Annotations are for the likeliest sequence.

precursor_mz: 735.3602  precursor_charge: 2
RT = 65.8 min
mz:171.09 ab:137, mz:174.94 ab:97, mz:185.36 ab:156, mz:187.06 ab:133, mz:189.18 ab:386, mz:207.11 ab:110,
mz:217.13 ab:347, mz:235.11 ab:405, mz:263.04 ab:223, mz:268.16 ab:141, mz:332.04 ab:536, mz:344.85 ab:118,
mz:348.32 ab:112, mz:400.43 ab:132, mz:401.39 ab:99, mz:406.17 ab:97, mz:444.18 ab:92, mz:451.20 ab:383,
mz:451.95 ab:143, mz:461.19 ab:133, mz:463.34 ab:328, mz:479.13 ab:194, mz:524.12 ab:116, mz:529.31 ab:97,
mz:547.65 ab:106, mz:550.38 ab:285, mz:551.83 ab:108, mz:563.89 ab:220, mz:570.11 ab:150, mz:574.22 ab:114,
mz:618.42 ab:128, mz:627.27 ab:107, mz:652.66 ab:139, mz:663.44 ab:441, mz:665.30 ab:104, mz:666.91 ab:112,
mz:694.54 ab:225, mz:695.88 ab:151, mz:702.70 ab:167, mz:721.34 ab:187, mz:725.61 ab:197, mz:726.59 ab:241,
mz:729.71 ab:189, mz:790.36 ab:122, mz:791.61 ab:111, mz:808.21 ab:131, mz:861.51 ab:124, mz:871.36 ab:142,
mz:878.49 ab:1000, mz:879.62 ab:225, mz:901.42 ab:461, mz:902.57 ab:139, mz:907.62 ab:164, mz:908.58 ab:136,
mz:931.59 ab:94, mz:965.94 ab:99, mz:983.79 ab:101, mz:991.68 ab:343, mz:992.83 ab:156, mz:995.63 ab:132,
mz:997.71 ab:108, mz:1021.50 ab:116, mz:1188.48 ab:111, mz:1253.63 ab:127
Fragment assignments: 406.17 y4, 463.34 y5 +G, 550.38 y6 +S, 663.44 y7 +L, 878.49 y9 +SQ, 991.68 y10 +L, 570.11 y11++ +F, 1253.63 y12 +D, 217.13 b2 +SE, 479.13 b4 +DF, 861.51 y9-NH3, 461.19 b4-H2O, 574.22 b5-H2O, 790.36 b7-NH3, 189.18 a2, 451.20 a4, 332.04 b3 or y7++, 726.59 parent-H2O++, 879.62 y9 isotope, 992.83 y10 isotope
Suggested sequence: SEDFLSQLSGSTAK
Estimated probability: 99%
Other candidates: none close
Modifications: none
Chemical formula: C62H100N16O25
Monoisotopic mass: 1468.7046 Da
Mass error: +0.9 ppm
From protein: Alpha-2-macroglobulin domain protein (Mchl_1670, B7KTK6)
Organism: Methylorubrum extorquens
Precursor neutral mass: 1468.706 Da

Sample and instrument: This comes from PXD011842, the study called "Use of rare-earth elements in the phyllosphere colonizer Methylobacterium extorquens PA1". The sample is from Methylorubrum extorquens PA1. Sample conditions: strain: PA1; material: bacterial cells; setting: in planta (Arabidopsis thaliana phyllosphere). Proteins were cut into peptides with trypsin. Instrument used: Orbitrap Fusion. Fragmentation used: HCD. Fragment masses are of low resolution, good to about 0.5 m/z.